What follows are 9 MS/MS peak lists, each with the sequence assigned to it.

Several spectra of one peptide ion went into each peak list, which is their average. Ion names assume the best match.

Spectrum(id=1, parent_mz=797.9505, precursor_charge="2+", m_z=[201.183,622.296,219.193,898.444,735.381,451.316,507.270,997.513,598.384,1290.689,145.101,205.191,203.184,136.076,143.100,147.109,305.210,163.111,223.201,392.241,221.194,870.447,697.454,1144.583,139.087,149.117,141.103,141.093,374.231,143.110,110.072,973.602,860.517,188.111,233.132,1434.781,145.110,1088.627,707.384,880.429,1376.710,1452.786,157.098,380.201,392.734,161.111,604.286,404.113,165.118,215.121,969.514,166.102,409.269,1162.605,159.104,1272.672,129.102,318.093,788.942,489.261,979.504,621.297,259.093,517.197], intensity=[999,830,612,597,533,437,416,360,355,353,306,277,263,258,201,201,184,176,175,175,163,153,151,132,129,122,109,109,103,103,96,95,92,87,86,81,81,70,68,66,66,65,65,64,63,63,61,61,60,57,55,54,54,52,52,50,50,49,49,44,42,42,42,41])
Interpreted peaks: 451.316 -> y1 +K[+304.2054] | 598.384 -> y2 +F | 697.454 -> y3 +V | 860.517 -> y4 +Y | 973.602 -> y5 +L | 1088.627 -> y6 +D | 392.241 -> b1 +[+304.2054]-S | 507.270 -> b2 +D | 622.296 -> b3 +D | 735.381 -> b4 +L | 898.444 -> b5 +Y | 997.513 -> b6 +V | 1144.583 -> b7 +F | 489.261 -> b2-H2O | 604.286 -> b3-H2O | 880.429 -> b5-H2O | 979.504 -> b6-H2O | 707.384 -> a4 | 870.447 -> a5 | 969.514 -> a6 | 788.942 -> parent-H2O++ | 136.076 -> Imm-Y | 305.210 -> cleaved tag
Possible peptides: {"[+304.2054]-SDDLYVFK[+304.2054]": 0.99}
Protein match: Protein YgiW (ygiW, P0ADU5)

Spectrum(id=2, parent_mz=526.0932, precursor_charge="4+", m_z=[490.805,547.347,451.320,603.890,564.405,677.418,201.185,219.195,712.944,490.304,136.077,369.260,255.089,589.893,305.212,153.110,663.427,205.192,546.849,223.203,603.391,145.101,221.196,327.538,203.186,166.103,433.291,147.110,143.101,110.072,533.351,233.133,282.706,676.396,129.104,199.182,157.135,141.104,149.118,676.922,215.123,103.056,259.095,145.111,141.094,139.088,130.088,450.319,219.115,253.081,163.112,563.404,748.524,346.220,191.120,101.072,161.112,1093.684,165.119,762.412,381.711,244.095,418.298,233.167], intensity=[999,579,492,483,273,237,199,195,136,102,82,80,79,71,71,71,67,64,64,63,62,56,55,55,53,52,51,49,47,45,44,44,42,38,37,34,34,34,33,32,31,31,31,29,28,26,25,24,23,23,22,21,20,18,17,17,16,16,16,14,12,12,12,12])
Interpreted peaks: 451.320 -> y1 +K[+304.2054] | 564.405 -> y2 +L | 282.706 -> y2++ | 748.524 -> y4 +AI | 369.260 -> b1++ +[+304.2054]-K[+304.2054] | 433.291 -> b2++ +Q | 490.805 -> b3++ +D | 1093.684 -> b4 +I | 547.347 -> b4++ | 603.890 -> b5++ +I | 677.418 -> b6++ +F | 712.944 -> b7++ +A | 191.120 -> internal FA-CO | 219.115 -> internal FA | 244.095 -> internal QD | 101.072 -> Imm-Q | 305.212 -> cleaved tag
Possible peptides: {"[+304.2054]-K[+304.2054]QDIIFAILK[+304.2054]": 0.99}
Protein match: Transcription termination factor Rho (rho, P0AG30)

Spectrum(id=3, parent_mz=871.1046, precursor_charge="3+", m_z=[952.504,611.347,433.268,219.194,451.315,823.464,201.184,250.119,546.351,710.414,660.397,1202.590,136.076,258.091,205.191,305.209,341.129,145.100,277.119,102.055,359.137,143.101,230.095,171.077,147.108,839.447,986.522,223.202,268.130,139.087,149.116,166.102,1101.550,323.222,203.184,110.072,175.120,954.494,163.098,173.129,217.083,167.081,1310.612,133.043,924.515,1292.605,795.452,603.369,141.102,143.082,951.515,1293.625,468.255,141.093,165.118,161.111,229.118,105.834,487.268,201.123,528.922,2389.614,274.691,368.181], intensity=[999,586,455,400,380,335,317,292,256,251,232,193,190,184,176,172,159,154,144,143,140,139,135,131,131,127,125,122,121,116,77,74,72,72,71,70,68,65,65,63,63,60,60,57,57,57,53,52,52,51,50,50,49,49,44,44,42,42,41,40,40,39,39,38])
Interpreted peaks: 451.315 -> y1 +K[+304.2054] | 611.347 -> y2 +C[+57.0215] | 710.414 -> y3 +V | 839.447 -> y4 +E | 986.522 -> y5 +F | 1101.550 -> y6 +D | 1202.590 -> y7 +T | 433.268 -> b1 +[+304.2054]-Q | 546.351 -> b2 +I | 603.369 -> b3 +G | 660.397 -> b4 +G | 823.464 -> b5 +Y | 952.504 -> b6 +E | 1310.612 -> b9 +PC[+57.0215]T | 1292.605 -> b9-H2O | 1293.625 -> b9-NH3 | 795.452 -> a5 | 924.515 -> a6 | 173.129 -> internal TV-CO | 201.123 -> internal TV | 217.083 -> internal TD | 229.118 -> internal EV | 230.095 -> internal PC[+57.0215]-CO | 258.091 -> internal PC[+57.0215] | 277.119 -> internal FE | 341.129 -> internal PC[+57.0215]T-H2O | 359.137 -> internal PC[+57.0215]T | 102.055 -> Imm-E | 133.043 -> Imm-C(cam) | 136.076 -> Imm-Y | 305.209 -> cleaved tag
Possible peptides: {"[+304.2054]-QIGGYEPC[+57.0215]TVTDFEVC[+57.0215]K[+304.2054]": 0.99}
Protein match: Alpha-galactosidase (melA, P06720)

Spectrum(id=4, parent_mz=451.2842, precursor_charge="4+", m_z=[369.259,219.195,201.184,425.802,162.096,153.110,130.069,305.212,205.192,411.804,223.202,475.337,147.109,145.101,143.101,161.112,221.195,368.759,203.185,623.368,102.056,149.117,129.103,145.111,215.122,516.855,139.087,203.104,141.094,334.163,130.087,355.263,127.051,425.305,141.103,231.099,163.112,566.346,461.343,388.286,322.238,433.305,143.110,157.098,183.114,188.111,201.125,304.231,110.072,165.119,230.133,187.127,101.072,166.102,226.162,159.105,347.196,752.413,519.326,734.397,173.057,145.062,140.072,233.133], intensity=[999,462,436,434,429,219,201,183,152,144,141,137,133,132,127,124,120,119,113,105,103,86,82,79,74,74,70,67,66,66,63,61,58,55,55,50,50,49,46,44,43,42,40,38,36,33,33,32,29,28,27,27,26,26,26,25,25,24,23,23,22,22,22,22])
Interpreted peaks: 226.162 -> y1++ +K[+304.2054] | 566.346 -> y2 +D | 623.368 -> y3 +G | 752.413 -> y4 +E | 369.259 -> b1++ +[+304.2054]-K[+304.2054] | 425.802 -> b2++ +I | 475.337 -> b3++ +V | 433.305 -> y1-H2O | 734.397 -> y4-H2O | 516.855 -> b4-H2O++ | 102.056 -> Imm-E | 305.212 -> cleaved tag
Possible peptides: {"[+304.2054]-K[+304.2054]IVTEGDK[+304.2054]": 0.99}
Protein match: Stationary-phase-induced ribosome-associated protein (sra, P68191)

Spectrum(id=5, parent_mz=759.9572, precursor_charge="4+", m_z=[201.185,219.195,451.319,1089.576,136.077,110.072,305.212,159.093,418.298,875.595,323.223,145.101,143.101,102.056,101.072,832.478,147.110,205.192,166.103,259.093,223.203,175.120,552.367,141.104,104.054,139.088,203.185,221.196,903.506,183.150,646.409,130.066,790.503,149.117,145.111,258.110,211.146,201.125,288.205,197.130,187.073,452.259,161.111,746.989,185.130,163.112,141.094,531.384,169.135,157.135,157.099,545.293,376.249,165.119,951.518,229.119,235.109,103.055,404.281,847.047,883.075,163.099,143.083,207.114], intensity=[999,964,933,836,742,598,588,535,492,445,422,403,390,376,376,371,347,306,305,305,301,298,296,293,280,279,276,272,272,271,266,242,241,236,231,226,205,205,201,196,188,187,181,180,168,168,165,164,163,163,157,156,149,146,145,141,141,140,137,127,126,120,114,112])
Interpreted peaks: 451.319 -> y1 +K[+304.2054] | 552.367 -> y2 +T | 875.595 -> y5 +PLI | 746.989 -> y8++ +GQK[+304.2054] | 790.503 -> y9++ +S | 847.047 -> y10++ +I | 418.298 -> b1 +[+304.2054]-L | 531.384 -> b2 +L | 646.409 -> b3 +D | 832.478 -> b5 +N[+0.9840]A | 903.506 -> b6 +A | 1089.576 -> b8 +AD | 258.110 -> internal N[+0.9840]AA | 101.072 -> Imm-Q | 305.212 -> cleaved tag
Possible peptides: {"[+304.2054]-LLDN[+0.9840]AAADLAAISGQK[+304.2054]PLITK[+304.2054]": 0.99}
Protein match: Large ribosomal subunit protein uL5 (rplE, P62399)

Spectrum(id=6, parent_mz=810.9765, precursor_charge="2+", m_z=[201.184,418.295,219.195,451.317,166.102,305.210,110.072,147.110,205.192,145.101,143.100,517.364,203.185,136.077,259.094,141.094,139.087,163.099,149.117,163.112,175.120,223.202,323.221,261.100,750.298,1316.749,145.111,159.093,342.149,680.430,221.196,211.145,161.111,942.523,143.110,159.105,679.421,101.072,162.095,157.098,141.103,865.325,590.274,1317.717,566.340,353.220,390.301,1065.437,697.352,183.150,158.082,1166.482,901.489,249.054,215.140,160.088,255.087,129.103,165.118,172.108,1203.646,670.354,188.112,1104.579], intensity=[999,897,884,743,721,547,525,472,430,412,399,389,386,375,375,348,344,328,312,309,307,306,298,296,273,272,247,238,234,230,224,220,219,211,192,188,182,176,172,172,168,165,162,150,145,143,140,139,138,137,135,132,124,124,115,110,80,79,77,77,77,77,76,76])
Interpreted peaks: 451.317 -> y1 +K[+304.2054] | 566.340 -> y2 +D | 679.421 -> y3 +L | 1104.579 -> y6 +YFD | 1203.646 -> y7 +V | 418.295 -> b1 +[+304.2054]-I | 517.364 -> b2 +V | 680.430 -> b3 +Y | 942.523 -> b5 +FD | 390.301 -> a1 | 136.077 -> Imm-Y | 305.210 -> cleaved tag
Possible peptides: {"[+304.2054]-IVYFDLDK[+304.2054]": 0.99}
Protein match: Peptidoglycan-associated lipoprotein (pal, P0A912)

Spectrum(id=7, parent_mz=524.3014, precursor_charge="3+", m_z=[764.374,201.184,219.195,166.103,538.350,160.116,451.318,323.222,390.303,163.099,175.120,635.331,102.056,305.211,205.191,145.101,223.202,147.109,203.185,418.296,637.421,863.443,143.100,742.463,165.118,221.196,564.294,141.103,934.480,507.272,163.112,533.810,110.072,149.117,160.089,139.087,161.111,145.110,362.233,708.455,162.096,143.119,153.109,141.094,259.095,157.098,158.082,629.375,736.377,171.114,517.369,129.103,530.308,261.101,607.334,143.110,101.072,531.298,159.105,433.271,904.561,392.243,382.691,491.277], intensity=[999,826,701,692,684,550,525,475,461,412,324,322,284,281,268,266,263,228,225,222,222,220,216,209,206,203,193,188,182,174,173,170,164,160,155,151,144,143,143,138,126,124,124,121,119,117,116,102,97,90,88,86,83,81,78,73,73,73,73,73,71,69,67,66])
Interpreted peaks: 451.318 -> y1 +K[+304.2054] | 538.350 -> y2 +S | 637.421 -> y3 +V | 708.455 -> y4 +A | 392.243 -> b1 +[+304.2054]-S | 507.272 -> b2 +D | 564.294 -> b3 +G | 635.331 -> b4 +A | 764.374 -> b5 +E | 863.443 -> b6 +V | 934.480 -> b7 +A | 607.334 -> a4 | 736.377 -> a5 | 102.056 -> Imm-E | 305.211 -> cleaved tag
Possible peptides: {"[+304.2054]-SDGAEVAVSK[+304.2054]": 0.99}
Protein match: Metalloprotease PmbA (pmbA, P0AFK0)

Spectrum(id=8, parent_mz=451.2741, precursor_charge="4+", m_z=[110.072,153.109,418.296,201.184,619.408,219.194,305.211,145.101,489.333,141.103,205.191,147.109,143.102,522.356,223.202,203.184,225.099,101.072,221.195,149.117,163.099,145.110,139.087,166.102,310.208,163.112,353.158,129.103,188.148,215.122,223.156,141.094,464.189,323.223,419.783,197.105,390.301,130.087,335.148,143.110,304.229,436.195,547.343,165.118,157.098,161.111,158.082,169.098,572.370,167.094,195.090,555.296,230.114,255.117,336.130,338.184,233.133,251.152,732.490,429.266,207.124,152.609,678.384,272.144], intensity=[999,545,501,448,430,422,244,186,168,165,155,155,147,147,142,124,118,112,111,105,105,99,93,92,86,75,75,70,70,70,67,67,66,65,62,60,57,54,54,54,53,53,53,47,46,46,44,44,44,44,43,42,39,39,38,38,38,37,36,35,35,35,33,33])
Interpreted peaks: 522.356 -> y2 +AK[+304.2054] | 619.408 -> y3 +P | 310.208 -> y3++ | 732.490 -> y4 +I | 418.296 -> b1 +[+304.2054]-L | 489.333 -> b2 +A | 572.370 -> b3-H2O | 390.301 -> a1 | 335.148 -> internal QSH-H2O | 338.184 -> internal SHI | 353.158 -> internal QSH | 101.072 -> Imm-Q | 110.072 -> Imm-H | 305.211 -> cleaved tag
Possible peptides: {"[+304.2054]-LATQQSHIPAK[+304.2054]": 0.99}
Protein match: Integration host factor subunit beta (ihfB, P0A6Y1)

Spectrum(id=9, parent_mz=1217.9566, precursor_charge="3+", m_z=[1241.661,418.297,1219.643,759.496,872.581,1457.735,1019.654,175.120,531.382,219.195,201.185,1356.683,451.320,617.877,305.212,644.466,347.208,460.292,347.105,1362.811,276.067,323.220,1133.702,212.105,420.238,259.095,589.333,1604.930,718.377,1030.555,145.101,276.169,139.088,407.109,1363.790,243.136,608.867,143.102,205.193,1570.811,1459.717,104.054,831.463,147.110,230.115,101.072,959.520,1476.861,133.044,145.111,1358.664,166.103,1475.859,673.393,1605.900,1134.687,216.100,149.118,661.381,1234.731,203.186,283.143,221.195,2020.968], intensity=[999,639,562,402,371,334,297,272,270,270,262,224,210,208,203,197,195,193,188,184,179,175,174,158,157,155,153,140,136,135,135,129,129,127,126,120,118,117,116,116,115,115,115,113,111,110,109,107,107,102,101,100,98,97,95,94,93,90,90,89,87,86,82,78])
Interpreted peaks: 175.120 -> y1 +R | 276.169 -> y2 +T | 347.208 -> y3 +A | 460.292 -> y4 +L | 589.333 -> y5 +E | 718.377 -> y6 +E | 831.463 -> y7 +L | 959.520 -> y8 +Q | 1030.555 -> y9 +A | 1241.661 -> y11 +PN | 1356.683 -> y12 +D | 1457.735 -> y13 +T | 1570.811 -> y14 +L | 418.297 -> b1 +[+304.2054]-L | 531.382 -> b2 +L | 644.466 -> b3 +L | 759.496 -> b4 +D | 872.581 -> b5 +L | 1019.654 -> b6 +F | 1133.702 -> b7 +N | 1234.731 -> b8 +T | 1362.811 -> b9 +Q | 1475.859 -> b10 +I | 1604.930 -> b11 +E | 212.105 -> internal PN | 216.100 -> internal NT | 230.115 -> internal TQ | 243.136 -> internal IE | 259.095 -> internal EE | 276.067 -> internal C[+57.0215]D | 283.143 -> internal PNA | 347.105 -> internal C[+57.0215]DA | 407.109 -> internal MC[+57.0215]D | 101.072 -> Imm-Q | 104.054 -> Imm-M | 133.044 -> Imm-C(cam) | 305.212 -> cleaved tag | 1134.687 -> b7 iso1 | 1476.861 -> b10 iso1
Possible peptides: {"[+304.2054]-LLLDLFNTQIEMC[+57.0215]DALTDPNAQLEELATR": 0.99}
Protein match: D-cysteine desulfhydrase (dcyD, P76316)

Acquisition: The sample under study is from Escherichia coli. The fragments were produced by HCD.